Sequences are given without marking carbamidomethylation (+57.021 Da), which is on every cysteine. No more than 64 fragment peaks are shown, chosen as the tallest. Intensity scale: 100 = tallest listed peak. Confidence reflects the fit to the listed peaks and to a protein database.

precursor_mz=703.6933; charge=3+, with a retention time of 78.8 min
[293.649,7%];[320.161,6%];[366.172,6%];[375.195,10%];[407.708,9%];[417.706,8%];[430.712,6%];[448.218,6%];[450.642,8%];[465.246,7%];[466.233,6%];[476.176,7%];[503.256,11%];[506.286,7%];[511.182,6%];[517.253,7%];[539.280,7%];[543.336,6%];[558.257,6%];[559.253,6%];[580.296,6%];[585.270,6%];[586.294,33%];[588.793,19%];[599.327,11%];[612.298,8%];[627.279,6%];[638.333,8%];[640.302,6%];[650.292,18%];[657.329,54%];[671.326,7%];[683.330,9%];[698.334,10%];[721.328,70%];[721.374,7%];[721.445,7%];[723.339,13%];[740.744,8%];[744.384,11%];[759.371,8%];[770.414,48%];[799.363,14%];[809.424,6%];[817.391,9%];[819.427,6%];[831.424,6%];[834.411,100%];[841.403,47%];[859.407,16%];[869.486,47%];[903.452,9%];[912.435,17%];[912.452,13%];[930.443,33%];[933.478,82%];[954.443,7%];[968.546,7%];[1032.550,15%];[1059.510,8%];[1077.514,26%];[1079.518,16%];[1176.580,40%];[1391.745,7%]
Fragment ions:
| m/z | ion |
|---|---|
| 375.195 | y3 +EAR |
| 503.256 | y4 +Q |
| 650.292 | y5 +M(+15.99) |
| 721.328 | y6 +A |
| 834.411 | y7 +I |
| 417.706 | y7²⁺ |
| 933.478 | y8 +V |
| 1032.550 | y9 +V |
| 558.257 | b6 |
| 859.407 | b9 +SLT |
| 930.443 | b10 +A |
| 1077.514 | b11 +F |
| 1176.580 | b12 +V |
| 588.793 | b12²⁺ |
| 638.333 | b13²⁺ +V |
| 586.294 | y5-CH4SO |
| 657.329 | y6-CH4SO |
| 770.414 | y7-CH4SO |
| 817.391 | y7-NH3 |
| 869.486 | y8-CH4SO |
| 968.546 | y9-CH4SO |
| 627.279 | b7-H2O |
| 841.403 | b9-H2O |
| 912.435 | b10-H2O |
| 1059.510 | b11-H2O |
| 580.296 | b12-NH3²⁺ |
| 721.374 | b15-H2O²⁺ |
| 320.161 | TAF internal |
| 476.176 | AM(+15.99)QE internal |
Suggested sequence: GKDADASLTAFVVIAM(+15.99)QEAR (99%)
Monoisotopic mass: 2108.0572 Da | Error: +0.4 ppm | Matched intensity: 73% | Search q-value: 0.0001 | Precursor neutral mass: 2108.058 Da | Residues whose order the peaks leave open: G1-A6, S7-T9, E18-R20

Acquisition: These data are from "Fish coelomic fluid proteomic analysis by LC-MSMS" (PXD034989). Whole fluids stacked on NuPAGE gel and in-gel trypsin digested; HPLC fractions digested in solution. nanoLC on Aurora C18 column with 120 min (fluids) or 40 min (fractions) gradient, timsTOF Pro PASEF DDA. Protease for the digest: trypsin. Measured on timsTOF Pro.